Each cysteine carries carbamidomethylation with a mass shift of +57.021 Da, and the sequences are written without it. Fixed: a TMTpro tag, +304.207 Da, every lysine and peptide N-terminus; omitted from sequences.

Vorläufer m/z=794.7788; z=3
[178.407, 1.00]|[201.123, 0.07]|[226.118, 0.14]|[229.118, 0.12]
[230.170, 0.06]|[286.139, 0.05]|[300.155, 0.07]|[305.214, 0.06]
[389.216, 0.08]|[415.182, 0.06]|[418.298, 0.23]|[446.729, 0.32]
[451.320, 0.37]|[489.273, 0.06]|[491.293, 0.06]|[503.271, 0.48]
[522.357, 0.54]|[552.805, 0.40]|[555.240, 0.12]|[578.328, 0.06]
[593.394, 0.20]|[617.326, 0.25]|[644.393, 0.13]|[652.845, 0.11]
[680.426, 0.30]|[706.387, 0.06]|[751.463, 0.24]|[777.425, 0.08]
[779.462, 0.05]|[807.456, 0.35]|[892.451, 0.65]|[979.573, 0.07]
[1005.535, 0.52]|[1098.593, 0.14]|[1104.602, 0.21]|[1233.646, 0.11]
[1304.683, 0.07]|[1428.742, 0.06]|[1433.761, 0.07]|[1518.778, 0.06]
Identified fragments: 451.320 [y1 +K]; 522.357 [y2 +A]; 593.394 [y3 +A]; 680.426 [y4 +S]; 751.463 [y5 +A]; 979.573 [y7 +DI]; 418.298 [b1 +I]; 578.328 [b2 +C]; 706.387 [b3 +Q]; 777.425 [b4 +A]; 892.451 [b5 +D]; 1005.535 [b6 +I]; 1104.602 [b7 +V]; 1233.646 [b8 +E]; 1304.683 [b9 +A]; 1518.778 [b11 +VD]; 201.123 [internal-DI-CO]; 229.118 [internal-DI]; 286.139 [internal-AVD]; 300.155 [internal-ADI]; 415.182 [internal-EAVD]; 305.214 [intact tag]
Shortlist:
1) ICQADIVEAVDIASAAK: almost certain, 99%
PTMs: only the fixed ones
Calculated mass: 2381.3121 Da
Cleavages seen: 16 of 16
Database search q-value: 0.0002
From protein: WD repeat-containing protein 46 (WDR46, O15213)
Precursor neutral mass: 2381.315 Da
Order not fixed by the main ion series: none

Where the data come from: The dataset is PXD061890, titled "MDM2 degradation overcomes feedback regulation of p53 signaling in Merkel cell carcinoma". Sample origin: Homo sapiens. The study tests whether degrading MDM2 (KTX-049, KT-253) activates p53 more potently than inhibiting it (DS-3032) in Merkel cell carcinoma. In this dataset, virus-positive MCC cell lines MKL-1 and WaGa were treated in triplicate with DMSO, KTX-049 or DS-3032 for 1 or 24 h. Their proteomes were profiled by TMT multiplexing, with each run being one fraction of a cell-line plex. Proteins were subjected to digestion with trypsin. The instrument was Orbitrap Fusion Lumos, and the fragmentation method was HCD.